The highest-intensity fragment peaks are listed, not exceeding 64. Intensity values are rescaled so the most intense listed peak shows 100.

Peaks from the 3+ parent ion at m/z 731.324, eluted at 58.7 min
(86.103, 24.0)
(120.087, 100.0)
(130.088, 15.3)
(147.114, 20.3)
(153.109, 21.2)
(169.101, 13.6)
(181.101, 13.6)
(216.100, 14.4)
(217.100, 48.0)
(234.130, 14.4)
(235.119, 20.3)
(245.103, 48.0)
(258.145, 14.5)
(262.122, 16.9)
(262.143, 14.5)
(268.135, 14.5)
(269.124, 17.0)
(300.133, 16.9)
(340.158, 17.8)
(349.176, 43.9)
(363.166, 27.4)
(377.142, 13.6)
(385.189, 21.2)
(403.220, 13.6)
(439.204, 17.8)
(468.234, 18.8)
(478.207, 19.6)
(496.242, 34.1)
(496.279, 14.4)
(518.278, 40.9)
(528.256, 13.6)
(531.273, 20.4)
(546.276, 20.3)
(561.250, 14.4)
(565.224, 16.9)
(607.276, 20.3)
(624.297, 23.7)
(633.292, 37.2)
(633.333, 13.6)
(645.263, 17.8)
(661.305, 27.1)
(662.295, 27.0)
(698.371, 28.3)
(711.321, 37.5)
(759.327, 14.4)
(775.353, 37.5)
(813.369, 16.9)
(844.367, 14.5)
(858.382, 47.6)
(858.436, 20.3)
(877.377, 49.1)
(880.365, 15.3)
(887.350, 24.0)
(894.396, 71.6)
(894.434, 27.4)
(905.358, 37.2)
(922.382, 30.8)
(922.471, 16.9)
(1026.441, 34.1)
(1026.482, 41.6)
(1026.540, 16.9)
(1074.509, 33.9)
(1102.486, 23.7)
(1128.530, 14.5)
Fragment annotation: y1-NH3+ (130.088), y1+ (147.114), a2+ (234.130), b2+ (262.122), y2+ (262.143), y3+ (349.176), internal-FSQ (363.166), b3+ (377.142), y4+ (496.242), y5-NH3+ (607.276), y5+ (624.297), b5-NH3+ (645.263), b5+ (662.295), y6+ (711.321), b6+ (759.327), y7+ (858.382), a7+ (894.396), b7-NH3+ (905.358), b7+ (922.382), y9+ (1026.482), b9-CH4SO+ (1102.486)
Proposed peptide: FNDERPYPM[Oxidation]PAFSQFSDK
P(correct): 99%
PTMs: oxidation on M9
Chemical formula: C99H138N24O31S
Bond coverage: 13 of 17
Measured neutral mass: 2190.950 Da
Order not shown by the fragments: F1-N2, E4-R5, P8-M9, P10-A11

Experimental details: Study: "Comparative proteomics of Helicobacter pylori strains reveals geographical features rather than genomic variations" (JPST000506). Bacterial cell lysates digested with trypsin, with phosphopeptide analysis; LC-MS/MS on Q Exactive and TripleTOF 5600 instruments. Recorded for this sample: organism: Helicobacter pylori. The digestion used trypsin.